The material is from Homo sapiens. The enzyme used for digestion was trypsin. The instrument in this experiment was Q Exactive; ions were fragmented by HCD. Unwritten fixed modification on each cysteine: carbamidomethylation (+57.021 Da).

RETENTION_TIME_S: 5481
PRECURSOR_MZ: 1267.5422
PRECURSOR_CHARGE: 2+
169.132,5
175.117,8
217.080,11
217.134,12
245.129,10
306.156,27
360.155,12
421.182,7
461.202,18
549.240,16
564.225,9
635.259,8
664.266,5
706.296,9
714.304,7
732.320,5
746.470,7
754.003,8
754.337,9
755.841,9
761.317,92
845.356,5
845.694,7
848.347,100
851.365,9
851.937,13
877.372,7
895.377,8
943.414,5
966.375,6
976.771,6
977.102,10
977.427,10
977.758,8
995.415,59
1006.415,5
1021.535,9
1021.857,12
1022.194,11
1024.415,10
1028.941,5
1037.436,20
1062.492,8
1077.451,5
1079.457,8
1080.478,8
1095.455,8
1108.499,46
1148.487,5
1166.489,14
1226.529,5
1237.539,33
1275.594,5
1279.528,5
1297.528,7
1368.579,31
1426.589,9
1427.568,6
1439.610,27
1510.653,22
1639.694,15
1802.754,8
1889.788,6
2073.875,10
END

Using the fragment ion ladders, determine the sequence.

Taking the precursor at m/z 1267.5422 with its charge of 2+, we get a neutral mass of 2533.070 Da.

y series | from C-terminus | start H2O + H+ (19.018):
y1 175.117: +156.099 = R
y2 306.156: +131.039 = M
y3 421.182: +115.026 = D
y4 549.240: +128.058 = Q
y5 664.266: +115.026 = D
y6 761.317: +97.051 = P
y7 848.347: +87.030 = S
y8 995.415: +147.068 = F
y9 1108.499: +113.084 = L/I
y10 1237.539: +129.040 = E
y11 1368.579: +131.040 = M
y12 1439.610: +71.031 = A
y13 1510.653: +71.043 = A
y14 1639.694: +129.041 = E
y15 1802.754: +163.060 = Y
y16 1889.788: +87.034 = S
y18 2073.875: +184.087 = a gap, perhaps P + S
MH+ minus the last y ion: 460.20 = an unassigned stretch

b series from the N-terminal end, starting value H+ (1.007):
b2 245.129: +244.122 = a gap, perhaps F + P, or L/I + M
b3 360.155: +115.026 = D
b4 461.202: +101.047 = T
b? 732.320: +271.118 = a gap, perhaps D + R
b? 895.377: +163.057 = Y
b? 1024.415: +129.038 = E
b? 1095.455: +71.040 = A
b? 1166.489: +71.034 = A
b? 1297.528: +131.039 = M

Result: <244.122>DT<184.087>SYEAAMELFSPDQDMR, incomplete where a mass is shown. I and L are not distinguished.

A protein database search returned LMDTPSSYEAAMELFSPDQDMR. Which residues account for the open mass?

244.122: LM, 244.125 by calculation
184.087: PS, 184.085 by calculation
Whole peptide: calculated 2533.081 Da, measured 2533.070.

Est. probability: 99%
Assigned peaks:
- 175.12: y1
- 306.16: y2
- 421.18: y3
- 549.24: y4
- 664.27: y5
- 761.32: y6
- 848.35: y7
- 995.42: y8
- 1108.50: y9
- 1237.54: y10
- 1368.58: y11
- 1439.61: y12
- 1510.65: y13
- 1639.69: y14
- 1802.75: y15
- 1889.79: y16
- 2073.88: y18
- 1037.44: y18^2+
- 245.13: b2
- 360.16: b3
- 461.20: b4
- 732.32: b7
- 895.38: b8
- 1024.42: b9
- 1095.46: b10
- 1166.49: b11
- 1297.53: b12
- 1079.46: y19-17^2+
- 714.30: b7-18
- 877.37: b8-18
- 1006.42: b9-18
- 1077.45: b10-18
- 1148.49: b11-18
- 1279.53: b12-18
- 217.13: a2
- 217.08: int DT
- 564.23: int PSSYE
- 635.26: int PSSYEA